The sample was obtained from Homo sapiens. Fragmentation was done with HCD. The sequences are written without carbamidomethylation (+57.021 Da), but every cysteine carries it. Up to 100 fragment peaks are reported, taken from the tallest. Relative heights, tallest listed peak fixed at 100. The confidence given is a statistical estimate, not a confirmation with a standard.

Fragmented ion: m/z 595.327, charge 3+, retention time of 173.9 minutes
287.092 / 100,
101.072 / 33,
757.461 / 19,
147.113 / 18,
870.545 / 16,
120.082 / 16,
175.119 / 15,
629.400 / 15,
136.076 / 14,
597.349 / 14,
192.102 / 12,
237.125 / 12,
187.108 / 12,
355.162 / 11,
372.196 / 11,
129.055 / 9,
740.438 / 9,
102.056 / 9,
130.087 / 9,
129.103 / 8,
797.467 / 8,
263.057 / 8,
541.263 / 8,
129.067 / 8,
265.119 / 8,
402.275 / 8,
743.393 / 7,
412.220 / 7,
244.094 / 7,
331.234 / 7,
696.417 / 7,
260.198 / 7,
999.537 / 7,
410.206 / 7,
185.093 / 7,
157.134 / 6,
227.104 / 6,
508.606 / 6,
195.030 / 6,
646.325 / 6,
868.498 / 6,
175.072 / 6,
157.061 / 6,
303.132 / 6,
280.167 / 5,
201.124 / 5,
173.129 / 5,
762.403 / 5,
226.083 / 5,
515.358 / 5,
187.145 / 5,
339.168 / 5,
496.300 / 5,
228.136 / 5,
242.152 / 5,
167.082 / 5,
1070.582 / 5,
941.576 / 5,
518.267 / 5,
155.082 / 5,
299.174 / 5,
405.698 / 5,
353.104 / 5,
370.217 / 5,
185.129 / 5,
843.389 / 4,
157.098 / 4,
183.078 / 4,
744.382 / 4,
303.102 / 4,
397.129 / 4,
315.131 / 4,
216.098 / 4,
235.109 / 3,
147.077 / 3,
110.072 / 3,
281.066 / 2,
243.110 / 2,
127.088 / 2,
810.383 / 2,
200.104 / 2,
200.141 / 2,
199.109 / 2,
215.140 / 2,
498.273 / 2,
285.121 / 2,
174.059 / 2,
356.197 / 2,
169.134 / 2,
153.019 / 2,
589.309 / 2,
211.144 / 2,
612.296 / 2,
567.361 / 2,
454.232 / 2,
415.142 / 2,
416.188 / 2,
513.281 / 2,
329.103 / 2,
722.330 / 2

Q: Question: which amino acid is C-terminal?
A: Lysine, K.

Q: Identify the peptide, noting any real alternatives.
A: SSQPSLNEAIQNLAAIK
Confidence: high, 99%

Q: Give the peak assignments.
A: imm(Q) at 101.072 | imm(E) at 102.056 | y1-H2O at 129.103 | y1-NH3 at 130.087 | a2 at 147.077 | y1 at 147.113 | b2-H2O at 157.061 | b2 at 175.072 | y2 at 260.198 | b3-H2O at 285.121 | NLA internal at 299.174 | b3 at 303.132 | NEA internal at 315.131 | y3 at 331.234 | IQN internal at 356.197 | y4 at 402.275 | PSLN internal at 412.220 | y5 at 515.358 | PSLNE internal at 541.263 | y6 at 629.400 | y7-NH3 at 740.438 | y7 at 757.461 | b8 at 843.389 | y8 at 870.545 | y9 at 941.576

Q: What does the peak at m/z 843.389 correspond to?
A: m/z 843.389 = b8; the first 8 residues (SSQPSLNE), charge 1+.

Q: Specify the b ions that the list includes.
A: b2, b3 and b8.